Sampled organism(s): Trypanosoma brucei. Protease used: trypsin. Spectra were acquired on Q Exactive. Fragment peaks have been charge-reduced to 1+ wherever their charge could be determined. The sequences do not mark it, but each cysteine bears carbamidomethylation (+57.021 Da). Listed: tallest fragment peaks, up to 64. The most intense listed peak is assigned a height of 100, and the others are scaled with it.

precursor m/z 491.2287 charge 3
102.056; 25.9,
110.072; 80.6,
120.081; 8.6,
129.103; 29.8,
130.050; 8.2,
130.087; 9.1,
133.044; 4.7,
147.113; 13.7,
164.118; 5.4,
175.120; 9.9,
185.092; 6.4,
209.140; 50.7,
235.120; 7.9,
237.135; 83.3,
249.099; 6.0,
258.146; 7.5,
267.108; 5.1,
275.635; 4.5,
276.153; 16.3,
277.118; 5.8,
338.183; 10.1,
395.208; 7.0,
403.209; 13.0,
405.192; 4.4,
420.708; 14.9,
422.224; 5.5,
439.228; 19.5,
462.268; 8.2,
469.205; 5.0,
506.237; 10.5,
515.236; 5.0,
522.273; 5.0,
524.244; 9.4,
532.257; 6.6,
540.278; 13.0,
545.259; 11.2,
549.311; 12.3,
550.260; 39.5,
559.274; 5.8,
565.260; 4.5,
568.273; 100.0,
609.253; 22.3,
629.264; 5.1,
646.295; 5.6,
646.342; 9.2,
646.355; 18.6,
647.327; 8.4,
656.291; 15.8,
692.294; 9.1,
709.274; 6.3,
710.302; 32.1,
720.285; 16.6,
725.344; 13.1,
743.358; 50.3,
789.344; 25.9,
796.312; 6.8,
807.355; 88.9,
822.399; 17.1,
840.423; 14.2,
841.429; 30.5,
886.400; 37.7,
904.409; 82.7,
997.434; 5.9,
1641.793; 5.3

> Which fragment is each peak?
* 147.113 = y1
* 276.153 = y2
* 609.253 = y5
* 710.302 = y6
* 807.355 = y7
* 904.409 = y8
* 237.135 = b2
* 338.183 = b3
* 439.228 = b4
* 568.273 = b5
* 129.103 = y1-H2O
* 130.087 = y1-NH3
* 258.146 = y2-H2O
* 545.259 = y5-CH4SO
* 692.294 = y6-H2O
* 743.358 = y7-CH4SO
* 789.344 = y7-H2O
* 886.400 = y8-H2O
* 550.260 = b5-H2O
* 275.635 = b5-H2O++
* 209.140 = a2
* 540.278 = a5
* 629.264 = internal PPTGM[+15.9949]E
* 102.056 = immonium E
* 110.072 = immonium H

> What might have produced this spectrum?
HVTTEPPTGM[+15.9949]EEK
Conf.: 0.99

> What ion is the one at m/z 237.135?
The peak at m/z 237.135 is the ion b2, which here means the first 2 residues (HV), charge 1+.